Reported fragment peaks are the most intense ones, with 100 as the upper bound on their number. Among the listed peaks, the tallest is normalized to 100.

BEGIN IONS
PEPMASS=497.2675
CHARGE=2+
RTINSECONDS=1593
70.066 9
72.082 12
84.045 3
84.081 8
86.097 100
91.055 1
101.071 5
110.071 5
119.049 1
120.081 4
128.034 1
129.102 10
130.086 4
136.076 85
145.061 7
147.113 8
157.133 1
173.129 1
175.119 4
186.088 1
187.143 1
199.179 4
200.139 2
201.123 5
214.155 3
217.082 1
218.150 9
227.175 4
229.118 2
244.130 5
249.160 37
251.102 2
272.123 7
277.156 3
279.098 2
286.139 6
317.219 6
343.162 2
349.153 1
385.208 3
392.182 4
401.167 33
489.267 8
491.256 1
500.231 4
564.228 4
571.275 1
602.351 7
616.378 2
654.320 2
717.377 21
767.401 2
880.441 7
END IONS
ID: LYDID(cam)VAK
Confidence in the match: 90%
Could also be: none
Modifications: carbamidomethylation on D5
Precursor mass error: +2.6 ppm
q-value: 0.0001
Protein: Large ribosomal subunit protein uL23 (RPL23A, P62750)
Residues: 116-123
Protein's organism: Homo sapiens
Neutral mass: 992.520 Da
Stretches of unproven order: none
Peak annotations: imm(V) at 72.082 | imm(K-NH3) at 84.081 | imm(L/I) at 86.097 | y1-H2O+ at 129.102 | y1-NH3+ at 130.086 | imm(Y) at 136.076 | y1+ at 147.113 | y2-H2O+ at 200.139 | y2-NH3+ at 201.123 | y2+ at 218.150 | internal DI at 229.118 | internal D(cam)V-CO at 244.130 | a2+ at 249.160 | internal YD-CO at 251.102 | internal D(cam)V at 272.123 | b2+ at 277.156 | internal YD at 279.098 | internal ID(cam) at 286.139 | y3+ at 317.219 | internal D(cam)VA at 343.162 | internal ID(cam)V at 385.208 | b3+ at 392.182 | internal DID(cam) at 401.167 | y4+ at 489.267 | internal DID(cam)V at 500.231 | internal YDID(cam) at 564.228 | y5+ at 602.351 | y6+ at 717.377 | y7+ at 880.441

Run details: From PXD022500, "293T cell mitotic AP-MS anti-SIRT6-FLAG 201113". The material is from Homo sapiens. Recorded for this sample: strain: HEK293T; material: cells; treatment: paclitaxel (mitotic arrest); time: mitosis; medium: DMEM with 10% fetal bovine serum; extract: anti-FLAG immunoprecipitation, in-gel digest. Proteolysis was carried out with trypsin. Note that the data were acquired on Q Exactive HF with HCD fragmentation.